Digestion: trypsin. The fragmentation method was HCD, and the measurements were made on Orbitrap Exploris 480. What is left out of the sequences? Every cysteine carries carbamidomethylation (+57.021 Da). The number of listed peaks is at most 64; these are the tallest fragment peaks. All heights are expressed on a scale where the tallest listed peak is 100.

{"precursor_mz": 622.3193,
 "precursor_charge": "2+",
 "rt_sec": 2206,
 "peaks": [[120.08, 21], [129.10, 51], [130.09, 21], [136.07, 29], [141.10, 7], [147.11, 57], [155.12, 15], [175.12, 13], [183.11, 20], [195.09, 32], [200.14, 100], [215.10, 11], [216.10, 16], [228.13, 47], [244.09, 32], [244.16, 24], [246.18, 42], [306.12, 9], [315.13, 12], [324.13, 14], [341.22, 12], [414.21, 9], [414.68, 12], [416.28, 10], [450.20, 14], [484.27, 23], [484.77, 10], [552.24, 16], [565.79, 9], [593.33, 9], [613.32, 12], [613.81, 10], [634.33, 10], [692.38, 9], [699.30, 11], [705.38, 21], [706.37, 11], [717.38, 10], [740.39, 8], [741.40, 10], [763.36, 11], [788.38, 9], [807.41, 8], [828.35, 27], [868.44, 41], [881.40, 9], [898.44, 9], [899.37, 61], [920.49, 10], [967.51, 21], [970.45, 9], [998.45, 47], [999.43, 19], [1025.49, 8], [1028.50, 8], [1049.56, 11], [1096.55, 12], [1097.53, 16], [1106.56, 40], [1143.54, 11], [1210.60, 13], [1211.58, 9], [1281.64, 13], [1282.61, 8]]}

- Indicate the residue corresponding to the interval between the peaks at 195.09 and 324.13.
  Measured gap 129.04 versus residue mass 129.04: a match to glutamate (E).

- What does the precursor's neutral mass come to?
  It is 1242.624 Da, since (m/z − 1.00728) × 2 gives that value.

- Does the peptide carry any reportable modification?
  The answer is no.

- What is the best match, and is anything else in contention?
  HGEIDFEAVVK (firm, 99%)

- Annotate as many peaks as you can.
  147.11 = y1, 246.18 = y2, 416.28 = y4, 1049.56 = y9, 1106.56 = y10, 195.09 = b2, 324.13 = b3, 552.24 = b5, 699.30 = b6, 828.35 = b7, 414.68 = b7^2, 899.37 = b8, 450.20 = b8^2, 998.45 = b9, 1097.53 = b10, 129.10 = y1-H2O, 130.09 = y1-NH3, 306.12 = b3-H2O, 120.08 = imm(F)